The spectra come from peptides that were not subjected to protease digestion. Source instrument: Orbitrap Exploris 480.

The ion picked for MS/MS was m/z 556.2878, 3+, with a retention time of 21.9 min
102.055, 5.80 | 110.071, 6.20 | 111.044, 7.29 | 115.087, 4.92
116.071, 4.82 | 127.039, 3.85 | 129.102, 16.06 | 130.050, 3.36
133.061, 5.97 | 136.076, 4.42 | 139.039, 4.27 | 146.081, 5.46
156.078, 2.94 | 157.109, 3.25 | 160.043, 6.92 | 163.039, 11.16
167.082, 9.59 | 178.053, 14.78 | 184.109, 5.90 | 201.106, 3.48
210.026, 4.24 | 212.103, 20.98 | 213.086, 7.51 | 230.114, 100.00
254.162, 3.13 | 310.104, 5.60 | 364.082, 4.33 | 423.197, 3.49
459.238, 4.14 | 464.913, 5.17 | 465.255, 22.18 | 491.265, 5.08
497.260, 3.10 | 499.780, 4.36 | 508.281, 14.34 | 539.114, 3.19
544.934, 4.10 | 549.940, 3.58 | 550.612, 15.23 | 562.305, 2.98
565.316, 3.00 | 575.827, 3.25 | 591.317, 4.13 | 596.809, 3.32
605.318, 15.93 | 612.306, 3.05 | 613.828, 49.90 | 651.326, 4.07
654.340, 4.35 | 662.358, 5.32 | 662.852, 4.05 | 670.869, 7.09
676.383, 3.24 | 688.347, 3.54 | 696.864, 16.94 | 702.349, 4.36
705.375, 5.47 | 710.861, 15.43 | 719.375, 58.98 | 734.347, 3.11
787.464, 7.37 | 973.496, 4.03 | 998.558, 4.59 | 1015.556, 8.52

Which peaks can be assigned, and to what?
y(1) at 133.06; y(2) at 230.11; b(2) at 254.16; b(4) at 465.26; b(5) at 562.31; b(7) at 787.46; b(9) at 1015.56; b(9)(2+) at 508.28; b(11)(2+) at 613.83; b(12)(2+) at 662.36; b(13)(2+) at 719.38; y(2)-18 at 212.10; y(2)-17 at 213.09; y(4)-18 at 423.20; b(11)-17(2+) at 605.32; b(13)-17(2+) at 710.86; p-17(3+) at 550.61

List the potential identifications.
RPPNPPKPMPNPNPN (prob. 0.99)

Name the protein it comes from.
CD99 antigen (CD99, P14209), residues 68 to 82.

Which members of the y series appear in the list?
y1 and y2.